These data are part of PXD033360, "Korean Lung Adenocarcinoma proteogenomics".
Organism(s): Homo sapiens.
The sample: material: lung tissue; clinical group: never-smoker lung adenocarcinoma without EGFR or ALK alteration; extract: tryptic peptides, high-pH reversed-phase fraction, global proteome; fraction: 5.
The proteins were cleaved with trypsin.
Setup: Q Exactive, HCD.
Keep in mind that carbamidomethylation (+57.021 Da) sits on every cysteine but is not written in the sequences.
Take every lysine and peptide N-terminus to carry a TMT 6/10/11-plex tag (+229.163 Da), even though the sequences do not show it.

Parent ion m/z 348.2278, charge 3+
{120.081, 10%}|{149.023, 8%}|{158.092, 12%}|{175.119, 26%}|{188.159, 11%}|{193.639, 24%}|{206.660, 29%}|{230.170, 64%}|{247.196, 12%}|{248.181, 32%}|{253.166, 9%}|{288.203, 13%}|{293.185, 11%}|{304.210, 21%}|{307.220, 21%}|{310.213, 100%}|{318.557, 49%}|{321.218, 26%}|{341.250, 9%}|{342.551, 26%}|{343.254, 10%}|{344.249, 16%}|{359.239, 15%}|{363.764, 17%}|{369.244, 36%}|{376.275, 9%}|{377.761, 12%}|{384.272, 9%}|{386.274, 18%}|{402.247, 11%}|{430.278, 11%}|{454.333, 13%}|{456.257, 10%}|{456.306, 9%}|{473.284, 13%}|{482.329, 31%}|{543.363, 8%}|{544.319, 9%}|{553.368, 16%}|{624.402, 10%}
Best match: RLAALRN
Match confidence: 98%
PTMs: only the fixed ones; Molecular formula: C42[13C]4H84N15[15N]O11; Intensity explained: 38%; Backbone bonds with an ion: 5 of 6; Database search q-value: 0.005; Organism: Homo sapiens
Explained peaks: 402.247 (y(3)), 473.284 (y(4)), 544.319 (y(5)), 386.274 (b(1)), 193.639 (b(1)(2+)), 321.218 (b(4)(2+)), 377.761 (b(5)(2+)), 456.257 (y(4)-NH3), 482.329 (b(2)-NH3), 553.368 (b(3)-NH3), 624.402 (b(4)-NH3), 369.244 (b(5)-NH3(2+)), 342.551 (parent-NH3(3+)), 230.170 (intact tag)